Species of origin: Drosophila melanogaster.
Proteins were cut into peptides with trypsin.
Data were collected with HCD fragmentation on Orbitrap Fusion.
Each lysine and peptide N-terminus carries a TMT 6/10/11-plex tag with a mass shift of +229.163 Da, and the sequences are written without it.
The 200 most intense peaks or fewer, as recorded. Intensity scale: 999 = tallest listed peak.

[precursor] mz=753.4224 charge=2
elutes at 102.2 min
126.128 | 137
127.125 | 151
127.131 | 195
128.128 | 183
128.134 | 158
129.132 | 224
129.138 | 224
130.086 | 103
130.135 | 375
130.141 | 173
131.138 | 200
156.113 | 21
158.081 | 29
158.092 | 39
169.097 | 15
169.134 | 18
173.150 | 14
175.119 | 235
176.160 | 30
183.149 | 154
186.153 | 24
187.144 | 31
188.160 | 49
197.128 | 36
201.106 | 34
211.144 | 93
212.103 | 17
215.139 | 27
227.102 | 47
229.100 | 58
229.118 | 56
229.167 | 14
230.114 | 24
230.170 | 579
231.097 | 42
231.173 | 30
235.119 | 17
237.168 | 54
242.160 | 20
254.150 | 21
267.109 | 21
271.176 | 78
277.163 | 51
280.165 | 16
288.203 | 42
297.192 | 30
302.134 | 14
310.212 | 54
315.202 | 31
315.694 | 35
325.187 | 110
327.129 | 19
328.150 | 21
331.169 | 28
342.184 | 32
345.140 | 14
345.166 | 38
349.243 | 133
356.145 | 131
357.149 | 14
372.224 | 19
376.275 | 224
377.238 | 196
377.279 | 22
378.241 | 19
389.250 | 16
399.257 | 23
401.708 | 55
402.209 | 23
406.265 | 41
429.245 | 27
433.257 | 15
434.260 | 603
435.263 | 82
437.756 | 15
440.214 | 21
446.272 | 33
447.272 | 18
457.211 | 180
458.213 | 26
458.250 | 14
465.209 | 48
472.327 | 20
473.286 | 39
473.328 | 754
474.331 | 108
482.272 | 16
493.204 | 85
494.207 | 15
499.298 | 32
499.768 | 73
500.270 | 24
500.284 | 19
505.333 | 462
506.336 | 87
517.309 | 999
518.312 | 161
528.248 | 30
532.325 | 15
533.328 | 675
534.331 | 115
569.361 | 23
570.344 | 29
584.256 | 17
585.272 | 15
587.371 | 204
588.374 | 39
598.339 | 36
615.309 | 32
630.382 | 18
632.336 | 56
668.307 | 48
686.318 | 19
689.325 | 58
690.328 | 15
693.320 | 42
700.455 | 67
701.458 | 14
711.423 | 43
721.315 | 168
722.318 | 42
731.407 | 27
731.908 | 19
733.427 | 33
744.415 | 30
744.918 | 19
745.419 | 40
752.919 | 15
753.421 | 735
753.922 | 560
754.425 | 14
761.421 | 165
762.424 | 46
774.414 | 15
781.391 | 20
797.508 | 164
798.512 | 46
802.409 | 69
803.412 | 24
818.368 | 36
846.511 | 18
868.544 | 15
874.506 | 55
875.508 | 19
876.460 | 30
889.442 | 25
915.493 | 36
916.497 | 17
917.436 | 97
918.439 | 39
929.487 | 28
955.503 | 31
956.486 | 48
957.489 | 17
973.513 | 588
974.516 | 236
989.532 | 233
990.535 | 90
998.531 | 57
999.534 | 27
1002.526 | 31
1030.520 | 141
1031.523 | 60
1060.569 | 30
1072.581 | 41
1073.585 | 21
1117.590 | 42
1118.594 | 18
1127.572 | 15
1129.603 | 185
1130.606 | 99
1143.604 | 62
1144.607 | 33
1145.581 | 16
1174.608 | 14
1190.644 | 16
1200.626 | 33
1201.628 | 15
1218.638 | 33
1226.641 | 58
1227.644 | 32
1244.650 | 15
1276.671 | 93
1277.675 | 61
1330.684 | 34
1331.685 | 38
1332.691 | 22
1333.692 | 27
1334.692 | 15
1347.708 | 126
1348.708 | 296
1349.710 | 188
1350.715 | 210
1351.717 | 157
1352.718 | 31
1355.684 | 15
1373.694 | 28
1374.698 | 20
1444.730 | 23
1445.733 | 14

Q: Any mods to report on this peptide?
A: No, nothing to report.

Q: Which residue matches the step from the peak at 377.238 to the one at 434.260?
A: Here the gap is 57.022, a match for glycine (G) with its residue mass of 57.021.

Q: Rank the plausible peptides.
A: FGVPMLDAGTIR
Posterior probability: 99%
Alternative assignments: none

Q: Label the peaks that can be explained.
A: [(126.13, "reporter ion"), (127.13, "reporter ion"), (127.13, "reporter ion"), (128.13, "reporter ion"), (128.13, "reporter ion"), (129.13, "reporter ion"), (129.14, "reporter ion"), (130.14, "reporter ion"), (130.14, "reporter ion"), (131.14, "reporter ion"), (158.09, "y1-NH3"), (169.13, "VP-CO internal"), (175.12, "y1"), (187.14, "TI-CO internal"), (197.13, "VP internal"), (201.11, "PM-CO internal"), (212.10, "AGT-H2O internal"), (215.14, "TI internal"), (229.10, "PM internal"), (229.12, "LD internal"), (230.11, "AGT internal"), (230.17, "tag ion"), (231.17, "tag ion isotope"), (254.15, "GVP internal"), (271.18, "y2-NH3"), (288.20, "y2"), (342.18, "PML internal"), (345.14, "DAGT internal"), (349.24, "a1"), (372.22, "y3-NH3"), (377.24, "b1"), (378.24, "b1 isotope"), (389.25, "y3"), (406.27, "a2"), (429.25, "y4-NH3"), (434.26, "b2"), (435.26, "b2 isotope"), (446.27, "y4"), (447.27, "y4 isotope"), (457.21, "PMLD internal"), (458.21, "PMLD internal isotope"), (499.30, "y5-H2O"), (500.28, "y5-NH3"), (505.33, "a3"), (506.34, "a3 isotope"), (517.31, "y5"), (518.31, "y5 isotope"), (528.25, "PMLDA internal"), (533.33, "b3"), (534.33, "b3 isotope"), (585.27, "PMLDAG internal"), (615.31, "y6-NH3"), (630.38, "b4"), (632.34, "y6"), (733.43, "a5"), (744.42, "prec-H2O++"), (744.92, "prec-H2O++ isotope"), (745.42, "y7"), (753.42, "prec++"), (753.92, "prec++ isotope"), (754.43, "prec++ 2nd isotope"), (761.42, "b5"), (762.42, "b5 isotope"), (846.51, "a6"), (874.51, "b6"), (875.51, "b6 isotope"), (876.46, "y8"), (955.50, "y9-H2O"), (956.49, "y9-NH3"), (957.49, "y9-NH3 isotope"), (973.51, "y9"), (974.52, "y9 isotope"), (989.53, "b7"), (990.54, "b7 isotope"), (1060.57, "b8"), (1072.58, "y10"), (1073.59, "y10 isotope"), (1117.59, "b9"), (1118.59, "b9 isotope"), (1129.60, "y11"), (1130.61, "y11 isotope"), (1190.64, "a10"), (1200.63, "b10-H2O"), (1201.63, "b10-H2O isotope"), (1218.64, "b10")]

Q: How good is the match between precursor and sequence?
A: Referenced to the computed m/z of 753.4210, the error is +1.8 ppm.

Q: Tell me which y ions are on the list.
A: y1, y2, y3, y4, y5, y6, y7, y8, y9, y10 and y11.

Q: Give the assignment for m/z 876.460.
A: m/z 876.460 is identified as y8, representing the last 8 residues (MLDAGTIR), charge 1+.

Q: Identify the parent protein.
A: LP03547p (Srlp, Q9VG69), residues 181 to 192.